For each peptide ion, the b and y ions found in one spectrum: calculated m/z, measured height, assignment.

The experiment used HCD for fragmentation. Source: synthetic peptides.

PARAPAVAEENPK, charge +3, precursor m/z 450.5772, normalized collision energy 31
147.1128	80	y1
169.0972	30	b2
198.6213	40	b4(2+)
244.1656	320	y2
247.1477	100	b5(2+)
282.6663	330	b6(2+)
325.1983	40	b3
332.2005	100	b7(2+)
344.1690	30	y6(2+)
358.2085	100	y3
367.7190	40	b8(2+)
396.2354	100	b4
432.2403	30	b9(2+)
487.2511	190	y4
496.7616	10	b10(2+)
564.3253	999	b6
591.3173	20	y11(2+)
616.2937	290	y5
626.8359	140	y12(2+)
663.3937	220	b7
687.3308	649	y6
734.4308	50	b8
786.3992	80	y7
857.4363	20	y8
863.4734	10	b9

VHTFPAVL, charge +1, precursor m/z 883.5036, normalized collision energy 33
231.1703	90	y2
237.1346	989	b2
302.2074	20	y3
338.1823	999	b3
399.2602	509	y4
485.2507	280	b4
546.3286	200	y5
582.3035	20	b5
647.3763	10	y6
653.3406	160	b6
752.4090	150	b7
784.4352	80	y7

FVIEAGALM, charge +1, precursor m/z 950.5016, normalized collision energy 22
247.1441	30	b2
263.1424	20	y2
360.2282	30	b3
462.2381	110	y5
489.2708	100	b4
560.3079	190	b5
591.2807	110	y6
617.3293	150	b6
688.3665	999	b7
704.3647	80	y7
801.4505	829	b8

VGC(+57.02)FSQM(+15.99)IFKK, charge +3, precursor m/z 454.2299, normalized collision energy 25
147.1128	40	y1
157.0972	90	b2
275.2078	30	y2
317.1278	40	b3
422.2762	40	y3
449.2468	60	y7(2+)
522.7809	160	y8(2+)
535.3602	30	y4
602.7963	290	y9(2+)
631.3070	999	y10(2+)
682.3956	30	y5
810.4542	10	y6
897.4863	60	y7
1044.5547	40	y8

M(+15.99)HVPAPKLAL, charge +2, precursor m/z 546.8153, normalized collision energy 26
132.1019	30	y1
203.1390	50	y2
285.1016	500	b2
316.2231	20	y3
384.1700	949	b3
389.2074	320	b7(2+)
445.7495	190	b8(2+)
473.2976	10	y9(2+)
481.2680	250	b9(2+)
541.3708	220	y5
552.2599	150	b5
612.4079	20	y6
649.3126	20	b6
709.4607	999	y7
777.4076	60	b7
808.5291	190	y8
890.4917	20	b8
945.5880	10	y9
961.5288	20	b9

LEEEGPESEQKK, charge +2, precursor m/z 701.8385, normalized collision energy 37
147.1128	180	y1
243.1339	999	b2
275.2078	160	y2
372.1765	190	b3
403.2664	140	y3
423.2218	150	y7(2+)
451.7325	200	y8(2+)
516.2538	70	y9(2+)
532.3090	100	y4
580.7751	60	y10(2+)
619.3409	310	y5
645.2964	50	y11(2+)
748.3835	90	y6
845.4363	450	y7
902.4578	699	y8
1031.5004	240	y9
1160.5430	330	y10

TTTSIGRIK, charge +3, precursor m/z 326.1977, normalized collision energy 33
147.1128	80	y1
203.1026	110	b2
237.1634	20	y4(2+)
260.1969	50	y2
293.7054	90	y5(2+)
337.2214	100	y6(2+)
387.7452	30	y7(2+)
416.2980	30	y3
473.3195	999	y4
586.4035	480	y5
673.4355	559	y6
774.4832	40	y7

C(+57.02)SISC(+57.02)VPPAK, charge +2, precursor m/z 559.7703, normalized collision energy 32
147.1128	110	y1
218.1499	40	y2
248.0699	250	b2
315.2027	100	y3
361.1540	80	b3
412.2554	999	y4
448.1860	40	b4
511.3239	60	y5
671.3545	90	y6
707.2851	20	b6
758.3865	470	y7
871.4706	220	y8
958.5026	70	y9

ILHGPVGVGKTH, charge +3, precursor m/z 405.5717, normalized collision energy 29
156.0768	799	y1
193.1133	10	y3(2+)
211.1315	10	b4(2+)
221.6241	230	y4(2+)
227.1754	100	b2
257.1244	589	y2
259.6579	10	b5(2+)
271.1583	210	y5(2+)
299.6690	220	y6(2+)
337.7029	10	b7(2+)
349.2032	10	y7(2+)
364.2343	230	b3
385.2194	80	y3
397.7296	70	y8(2+)
421.2558	180	b4
426.2403	310	y9(2+)
442.2408	999	y4
494.7698	569	y10(2+)
518.3085	30	b5
541.3093	100	y5
551.3118	70	y11(2+)
598.3307	350	y6
617.3770	50	b6
674.3984	290	b7
697.3992	50	y7
794.4519	70	y8
851.4734	100	y9

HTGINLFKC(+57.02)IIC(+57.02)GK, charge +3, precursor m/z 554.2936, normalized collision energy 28
147.1128	111	y1
204.1343	222	y2
239.1139	444	b2
364.1649	555	y3
375.6855	111	y6(2+)
439.7330	333	y7(2+)
477.2490	444	y4
513.2672	222	y8(2+)
523.2623	444	b5
536.2739	222	b9(2+)
590.3331	333	y5
592.8159	222	b10(2+)
636.3464	555	b6
711.8834	666	y12(2+)
750.3637	999	y6
762.4073	888	y13(2+)
783.4148	444	b7
878.4587	444	y7
1025.5271	111	y8

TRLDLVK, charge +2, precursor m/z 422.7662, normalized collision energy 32
147.1128	519	y1
243.6372	40	b4(2+)
246.1812	90	y2
258.1561	30	b2
359.2653	60	y3
371.2401	10	b3
486.2671	999	b4
587.3763	20	y5
599.3511	959	b5
698.4196	280	b6